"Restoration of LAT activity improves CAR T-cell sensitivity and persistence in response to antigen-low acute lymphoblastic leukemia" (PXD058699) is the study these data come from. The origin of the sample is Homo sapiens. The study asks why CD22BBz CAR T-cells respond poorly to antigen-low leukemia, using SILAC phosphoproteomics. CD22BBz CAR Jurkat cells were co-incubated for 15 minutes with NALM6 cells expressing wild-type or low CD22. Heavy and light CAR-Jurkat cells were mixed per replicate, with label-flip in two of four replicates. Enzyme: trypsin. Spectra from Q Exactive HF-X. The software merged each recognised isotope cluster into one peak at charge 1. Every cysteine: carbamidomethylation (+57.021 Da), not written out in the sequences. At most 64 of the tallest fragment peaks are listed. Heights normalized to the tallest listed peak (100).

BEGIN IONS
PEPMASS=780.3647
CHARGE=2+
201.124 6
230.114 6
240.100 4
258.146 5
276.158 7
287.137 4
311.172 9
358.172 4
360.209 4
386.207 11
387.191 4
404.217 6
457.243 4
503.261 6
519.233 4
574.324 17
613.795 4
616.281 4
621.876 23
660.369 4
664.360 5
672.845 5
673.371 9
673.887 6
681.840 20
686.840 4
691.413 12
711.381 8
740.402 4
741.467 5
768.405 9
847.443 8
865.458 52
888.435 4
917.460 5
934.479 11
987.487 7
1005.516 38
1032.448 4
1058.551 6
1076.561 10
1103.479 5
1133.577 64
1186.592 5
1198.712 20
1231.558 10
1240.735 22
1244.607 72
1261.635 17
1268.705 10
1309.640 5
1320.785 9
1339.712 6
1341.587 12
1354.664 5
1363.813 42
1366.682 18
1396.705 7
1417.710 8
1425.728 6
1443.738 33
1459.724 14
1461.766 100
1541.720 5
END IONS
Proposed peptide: VTQGAAS(ph)PGHGIQEK
Conf.: 0.99
Precursor mass error: +0.5 ppm; Intensity explained: 42%; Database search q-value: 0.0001; Source protein: Sp110 nuclear body protein (SP110, Q9HB58); Order not shown by the fragments: V1-T2, G11-I12, E14-K15
What each peak is:
1133.577  y12-H3PO4
865.458  y8
1005.516  y10-H3PO4
681.840  y14-H3PO4^2+
574.324  y5
1261.635  y13-H3PO4
386.207  b4
934.479  y9-H3PO4
1231.558  y12
1076.561  y11-H3PO4
311.172  b3-H2O
768.405  y7
711.381  y6
847.443  y8-H2O
276.158  y2
201.124  b2
230.114  int(TQ)
1058.551  b12-H3PO4
503.261  y10-H3PO4^2+
404.217  y3
258.146  y2-H2O
1186.592  b13-H3PO4
358.172  int(TQGA)
287.137  int(TQG)
457.243  b5
1032.448  y9
616.281  y12^2+
387.191  y3-NH3
888.435  b10-H3PO4